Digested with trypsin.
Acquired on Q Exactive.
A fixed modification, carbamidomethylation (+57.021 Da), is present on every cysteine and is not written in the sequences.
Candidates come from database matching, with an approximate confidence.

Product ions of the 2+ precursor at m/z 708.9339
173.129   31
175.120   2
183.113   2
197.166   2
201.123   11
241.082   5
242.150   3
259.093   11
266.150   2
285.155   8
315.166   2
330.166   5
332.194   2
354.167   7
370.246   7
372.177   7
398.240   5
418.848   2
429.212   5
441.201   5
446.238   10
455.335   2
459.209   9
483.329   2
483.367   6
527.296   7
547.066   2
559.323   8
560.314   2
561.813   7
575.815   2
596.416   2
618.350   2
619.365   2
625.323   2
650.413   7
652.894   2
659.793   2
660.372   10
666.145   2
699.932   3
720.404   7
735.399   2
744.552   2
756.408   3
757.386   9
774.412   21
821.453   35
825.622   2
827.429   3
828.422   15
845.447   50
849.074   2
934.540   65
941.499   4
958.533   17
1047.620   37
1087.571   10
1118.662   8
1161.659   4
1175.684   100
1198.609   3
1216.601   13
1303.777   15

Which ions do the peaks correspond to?
y1 = 175.12; y5 = 619.37; y6 = 720.40; y7 = 821.45; y8 = 934.54; y9 = 1047.62; y10 = 1118.66; y11 = 1175.68; y12 = 1303.78; b4 = 370.25; b5 = 483.33; b6 = 596.42; a5 = 455.34; precursor-H2O++ = 699.93; int GAI = 242.15

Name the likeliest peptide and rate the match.
* LKGAILTTMLVTR, very high, 99%
Probable second peptide in the scan: SIEELANTLNNAK, charge 2, m/z 708.87; its peaks: b2 = 201.12; b3 = 330.17; y3 = 332.19; y4 = 446.24; b4 = 459.21; y5 = 559.32; y6 = 660.37; y7 = 774.41; y8 = 845.45; y9 = 958.53; y10 = 1087.57